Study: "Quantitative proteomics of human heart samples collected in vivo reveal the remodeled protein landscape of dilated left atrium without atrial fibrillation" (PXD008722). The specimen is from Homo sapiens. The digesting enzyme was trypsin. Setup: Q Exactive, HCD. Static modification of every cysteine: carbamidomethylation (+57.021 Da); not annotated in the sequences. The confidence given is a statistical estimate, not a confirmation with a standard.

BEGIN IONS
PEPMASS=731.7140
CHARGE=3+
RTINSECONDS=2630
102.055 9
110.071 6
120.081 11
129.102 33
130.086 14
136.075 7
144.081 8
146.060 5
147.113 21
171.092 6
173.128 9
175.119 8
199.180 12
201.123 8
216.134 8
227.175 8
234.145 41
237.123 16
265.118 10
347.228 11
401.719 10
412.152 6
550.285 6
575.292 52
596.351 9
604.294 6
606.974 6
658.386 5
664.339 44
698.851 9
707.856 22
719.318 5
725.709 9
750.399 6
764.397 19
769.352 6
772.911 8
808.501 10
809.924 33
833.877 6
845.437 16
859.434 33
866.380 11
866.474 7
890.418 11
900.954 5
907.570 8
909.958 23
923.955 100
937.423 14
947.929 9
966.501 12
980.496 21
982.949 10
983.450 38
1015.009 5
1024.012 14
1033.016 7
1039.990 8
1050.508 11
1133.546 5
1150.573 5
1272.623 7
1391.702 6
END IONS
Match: FVRGDARPAEIDSLW[+3.9949]EISK
Probability correct: 0.90
Other candidates: none
PTMs: oxidation to kynurenine on W15 | Molecular formula: C97H153N27O31 | Error: -1.1 ppm | Share of listed intensity explained: 60% | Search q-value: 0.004
Assignments: 147.11 -> y1 | 234.15 -> y2 | 347.23 -> y3 | 1391.70 -> y12 | 809.92 -> y14++ | 575.29 -> b5 | 401.72 -> b7++ | 550.29 -> b10++ | 664.34 -> b12++ | 707.86 -> b13++ | 764.40 -> b14++ | 859.43 -> b15++ | 923.96 -> b16++ | 980.50 -> b17++ | 1024.01 -> b18++ | 129.10 -> y1-H2O | 130.09 -> y1-NH3 | 216.13 -> y2-H2O | 698.85 -> b13-H2O++ | 1015.01 -> b18-H2O++ | 725.71 -> p-H2O+++ | 173.13 -> int(SL-CO) | 201.12 -> int(SL) | 102.06 -> Imm-E | 120.08 -> Imm-F